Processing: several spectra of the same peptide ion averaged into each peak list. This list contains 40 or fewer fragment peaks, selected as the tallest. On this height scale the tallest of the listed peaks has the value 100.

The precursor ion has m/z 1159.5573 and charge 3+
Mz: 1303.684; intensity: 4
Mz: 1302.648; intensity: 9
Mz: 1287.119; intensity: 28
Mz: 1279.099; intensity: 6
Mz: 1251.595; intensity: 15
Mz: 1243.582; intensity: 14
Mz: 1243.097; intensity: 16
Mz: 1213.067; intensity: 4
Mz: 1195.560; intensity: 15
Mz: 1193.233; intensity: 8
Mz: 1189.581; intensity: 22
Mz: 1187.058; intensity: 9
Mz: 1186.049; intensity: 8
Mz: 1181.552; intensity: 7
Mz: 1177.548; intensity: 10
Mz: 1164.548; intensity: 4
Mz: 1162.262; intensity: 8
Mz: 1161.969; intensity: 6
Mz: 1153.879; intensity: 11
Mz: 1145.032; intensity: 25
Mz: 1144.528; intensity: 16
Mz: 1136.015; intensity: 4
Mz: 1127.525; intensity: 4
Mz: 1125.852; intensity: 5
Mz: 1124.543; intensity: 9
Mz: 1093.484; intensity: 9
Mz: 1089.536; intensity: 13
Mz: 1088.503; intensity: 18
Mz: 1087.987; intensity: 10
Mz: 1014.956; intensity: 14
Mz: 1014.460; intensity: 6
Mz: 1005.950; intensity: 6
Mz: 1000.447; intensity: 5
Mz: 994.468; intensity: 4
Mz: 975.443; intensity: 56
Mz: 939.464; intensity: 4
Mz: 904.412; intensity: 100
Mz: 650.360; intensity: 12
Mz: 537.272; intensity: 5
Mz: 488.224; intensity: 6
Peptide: HTGAGILSMANAGPNTN(+0.98)GSQFFITLAPC(+57.02)QSLDGK
Estimated probability: 0.70
Could also be: HTGAGILSMANAGPN(+0.98)TNGSQFFITLAPC(+57.02)QSLDGK (0.10); HTGAGILSMANAGPNTNGSQ(+0.98)FFITLAPC(+57.02)QSLDGK (0.05)
These differ only in where the modification sits.
Explained peaks, taking the likeliest candidate:
m/z 488.224: y9(2+)
m/z 537.272: b6
m/z 650.360: b7
m/z 904.412: y8
m/z 939.464: b10
m/z 975.443: y9
m/z 1005.950: b21-NH3(2+)
m/z 1014.460: b21(2+)
m/z 1014.956: b21(2+) iso1
m/z 1087.987: b22(2+)
m/z 1088.503: b22(2+) iso1
m/z 1124.543: b12
m/z 1136.015: b23-NH3(2+)
m/z 1144.528: b23(2+)
m/z 1145.032: b23(2+) iso1
m/z 1153.879: precursor-NH3(3+)
m/z 1164.548: b13-NH3
m/z 1181.552: b13
m/z 1186.049: b24-H2O(2+)
m/z 1189.581: y11
m/z 1243.097: b25-NH3(2+)
m/z 1243.582: b25-NH3(2+) iso1
m/z 1251.595: b25(2+)
m/z 1287.119: b26(2+)
m/z 1302.648: y12

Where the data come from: Species sampled: Zea mays. Fragmentation method: CID.